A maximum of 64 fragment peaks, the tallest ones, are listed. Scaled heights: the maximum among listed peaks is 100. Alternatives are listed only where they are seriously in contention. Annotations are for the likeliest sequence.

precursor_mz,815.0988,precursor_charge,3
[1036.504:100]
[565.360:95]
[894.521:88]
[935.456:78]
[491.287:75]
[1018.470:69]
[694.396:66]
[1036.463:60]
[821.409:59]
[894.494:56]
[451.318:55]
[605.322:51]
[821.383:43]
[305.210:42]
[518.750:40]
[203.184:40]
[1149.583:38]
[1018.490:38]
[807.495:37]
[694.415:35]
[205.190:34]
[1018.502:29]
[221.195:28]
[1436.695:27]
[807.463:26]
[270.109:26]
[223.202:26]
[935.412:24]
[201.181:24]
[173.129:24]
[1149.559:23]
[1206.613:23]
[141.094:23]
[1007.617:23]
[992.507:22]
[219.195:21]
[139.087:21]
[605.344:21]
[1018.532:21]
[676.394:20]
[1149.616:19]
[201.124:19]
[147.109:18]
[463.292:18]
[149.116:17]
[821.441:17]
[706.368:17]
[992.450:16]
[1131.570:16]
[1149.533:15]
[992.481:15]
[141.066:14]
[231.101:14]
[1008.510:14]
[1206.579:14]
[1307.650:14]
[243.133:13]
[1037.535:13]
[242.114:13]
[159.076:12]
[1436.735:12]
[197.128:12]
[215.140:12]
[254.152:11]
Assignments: 451.32 y(1) +K[iTRAQ8plex], 565.36 y(2) +N, 694.40 y(3) +E, 807.50 y(4) +L, 894.52 y(5) +S, 1007.62 y(6) +I, 491.29 b(1) +[iTRAQ8plex]-W, 605.34 b(2) +N, 821.41 b(4) +TD, 935.46 b(5) +N, 1036.50 b(6) +T, 1149.58 b(7) +L, 1206.61 b(8) +G, 1307.65 b(9) +T, 1436.70 b(10) +E, 676.39 y(3)-18, 1018.49 b(6)-18, 1131.57 b(7)-18, 463.29 a(1), 1008.51 a(6), 141.07 internal-GT-18, 159.08 internal-GT, 173.13 internal-IS-28, 197.13 internal-TL-18, 201.12 internal-IS, 215.14 internal-TL, 243.13 internal-EI
Match: [iTRAQ8plex]-WNTDNTLGTEISLENK[iTRAQ8plex] (secure)
Mods: an iTRAQ 8-plex tag on the N-terminus and an iTRAQ 8-plex tag on K16 | Chemical formula: C92[13C]14H171N27[15N]2O36 | Share of listed intensity explained: 50% | Cleavages seen: 14 of 15 | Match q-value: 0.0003 | Residues the ladder does not order: T3-D4

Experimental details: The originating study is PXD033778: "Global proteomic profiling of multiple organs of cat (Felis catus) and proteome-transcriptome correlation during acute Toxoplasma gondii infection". organism=Felis catus. The sample: time: 7 days post-infection. Proteins were subjected to digestion with trypsin. Acquisition instrument: TripleTOF 5600.